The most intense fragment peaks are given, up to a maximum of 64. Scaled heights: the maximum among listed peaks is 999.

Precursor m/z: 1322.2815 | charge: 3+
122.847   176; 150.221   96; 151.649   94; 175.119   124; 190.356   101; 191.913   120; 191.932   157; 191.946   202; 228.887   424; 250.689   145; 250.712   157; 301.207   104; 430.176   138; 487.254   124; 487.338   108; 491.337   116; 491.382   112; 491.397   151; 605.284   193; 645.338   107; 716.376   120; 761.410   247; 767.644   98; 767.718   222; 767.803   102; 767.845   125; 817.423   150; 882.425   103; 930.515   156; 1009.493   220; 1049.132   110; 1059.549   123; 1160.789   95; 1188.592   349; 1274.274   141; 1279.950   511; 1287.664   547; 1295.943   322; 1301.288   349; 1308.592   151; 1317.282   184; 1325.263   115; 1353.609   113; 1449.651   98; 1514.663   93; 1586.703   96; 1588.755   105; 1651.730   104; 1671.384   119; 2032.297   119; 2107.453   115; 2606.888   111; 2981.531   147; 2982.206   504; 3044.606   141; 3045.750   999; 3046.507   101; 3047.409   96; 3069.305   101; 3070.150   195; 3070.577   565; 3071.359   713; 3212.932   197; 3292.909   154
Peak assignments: {"175.119": "y1 +R", "605.284": "y5", "1009.493": "y8 +QYL", "301.207": "b1 +(tmt)-A", "645.338": "b4 +TEN", "716.376": "b5 +A", "817.423": "b6 +T", "930.515": "b7 +I", "1059.549": "b8 +E", "1188.592": "b9 +E", "1287.664": "b10 +V", "1449.651": "y12-64", "1586.703": "y13-64", "1651.730": "y28-18^2+"}
Likeliest peptide: (tmt)-ATENATIEEVPNAM(ox)IEQEVHNQM(ox)DQYLGNMQR
Est. probability: 90%
Other candidates: -
Mods: a TMT 6/10/11-plex tag on the N-terminus, oxidation on M14 and oxidation on M23
Calculated monoisotopic mass: 3963.8240 Da
Error: -0.3 ppm
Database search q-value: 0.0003
Protein: Trigger factor (tig, A0AAP8LX14)
Residues whose order the peaks leave open: T2-N4, P11-D24, Q25-L27, G28-Q31

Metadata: Source species: Lacticaseibacillus rhamnosus. Enzyme used for proteolysis: trypsin. Dissociation method: HCD.